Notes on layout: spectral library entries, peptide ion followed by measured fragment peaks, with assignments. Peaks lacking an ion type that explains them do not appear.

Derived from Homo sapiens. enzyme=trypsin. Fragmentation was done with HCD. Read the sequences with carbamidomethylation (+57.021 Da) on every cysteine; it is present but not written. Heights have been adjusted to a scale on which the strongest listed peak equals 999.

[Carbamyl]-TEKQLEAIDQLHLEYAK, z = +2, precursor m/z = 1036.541
218.150   195 = y2+
381.212   231 = y3+
385.171   155 = b3-NH3+
402.197   458 = b3+
510.255   251 = y4+
623.341   246 = y5+
760.401   801 = y6+
772.389   150 = b6+
873.487   147 = y7+
899.979   157 = y15++
1001.545   471 = y8+
1116.565   964 = y9+
1229.646   604 = y10+
1300.688   619 = y11+
1301.696   744 = y11+ 13C
1312.651   178 = b11+
1429.739   999 = y12+
1542.798   644 = y13+
Est. probability: 98%

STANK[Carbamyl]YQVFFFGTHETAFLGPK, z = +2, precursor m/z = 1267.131
189.088   27 = b2+
226.154   28 = y2-H2O+
242.113   46 = b3-H2O+
244.165   130 = y2+
286.151   52 = NK[Carbamyl] internal
292.128   55 = YQ internal
301.187   529 = y3+
374.167   190 = b4+
414.270   179 = y4+
449.212   51 = NK[Carbamyl]Y internal
527.265   41 = b5-H2O+
528.240   277 = b5-NH3+
545.271   179 = b5+
561.341   155 = y5+
632.375   114 = y6+
691.306   60 = b6-NH3+
708.329   47 = b6+
733.422   199 = y7+
836.381   43 = b7+
862.460   57 = y8+
918.430   169 = b8-NH3+
935.451   129 = b8+
986.494   51 = y17-NH3++
994.999   46 = y17++
999.530   273 = y9+
1065.508   54 = b9-NH3+
1082.532   54 = b9+
1100.564   227 = y10+
1157.592   648 = y11+
1258.629   331 = p-NH3++
1304.662   608 = y12+
1451.725   633 = y13+
1598.802   999 = y14+
1697.868   415 = y15+
1988.987   208 = y17+
Est. probability: 99%

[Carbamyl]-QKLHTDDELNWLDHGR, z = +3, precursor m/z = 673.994
159.091   482 = immonium W
175.119   115 = y1+
185.103   78 = y3++
228.135   26 = LN internal
232.140   124 = y2+
242.616   28 = y4++
243.134   34 = EL internal
251.150   112 = LH internal
272.174   34 = a2+
283.140   84 = b2-NH3+
299.158   32 = y5++
300.167   66 = b2+
301.131   25 = NW internal
352.169   25 = y3-NH3+
369.198   999 = y3+
383.686   120 = y6-NH3++
392.199   135 = y6++
413.255   25 = b3+
432.198   125 = b7-H2O++
440.706   26 = y7-NH3++
449.220   106 = y7++
461.149   25 = TDDE internal
484.226   725 = y4+
496.723   208 = b8-H2O++
533.282   33 = b4-NH3+
553.268   35 = b9-H2O++
597.310   651 = y5+
610.286   74 = b10-H2O++
627.790   28 = y10++
667.987   99 = p-H2O+++
668.321   247 = p-NH3+++
735.829   68 = y12++
749.363   27 = b6-NH3+
783.390   457 = y6+
795.355   83 = y13-H2O++
804.362   114 = y13++
852.390   74 = y14-NH3++
860.899   35 = y14++
861.405   67 = y14++ 13C
863.402   32 = b7-H2O+
864.390   74 = b7-NH3+
880.404   108 = y7-NH3+
897.431   405 = y7+
992.445   29 = b8-H2O+
993.431   186 = b8-NH3+
1010.478   105 = p++
1106.503   60 = b9-NH3+
1220.551   125 = b10-NH3+
1237.573   74 = b10+
Est. probability: 99%

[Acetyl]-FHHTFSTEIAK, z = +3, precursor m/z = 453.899
110.072   179 = immonium H
120.082   999 = immonium F
129.103   206 = y1-H2O+
130.087   203 = y1-NH3+
147.114   249 = y1+
171.078   51 = ST-H2O internal
189.089   19 = ST internal
200.141   51 = y2-H2O+
201.124   41 = y2-NH3+
203.104   18 = TE-CO internal
215.141   18 = EI-CO internal
218.152   275 = y2+
231.099   91 = TE internal
243.136   18 = EI internal
275.127   118 = HH internal
283.132   22 = b4++
300.120   86 = STE-H2O internal
318.131   95 = STE internal
331.237   170 = y3+
391.178   24 = b6-H2O++
400.185   18 = b6++
431.216   22 = STEI internal
441.701   40 = b7-H2O++
442.270   55 = y4-H2O+
460.280   172 = y4+
515.229   25 = b8++
523.244   23 = HHTF internal
561.328   235 = y5+
565.255   96 = b4+
576.801   17 = y10-H2O++
648.362   415 = y6+
712.326   16 = b5+
781.346   22 = b6-H2O+
795.432   22 = y7+
882.398   42 = b7-H2O+
896.474   18 = y8+
1011.447   21 = b8-H2O+
1029.451   69 = b8+
Est. probability: 99%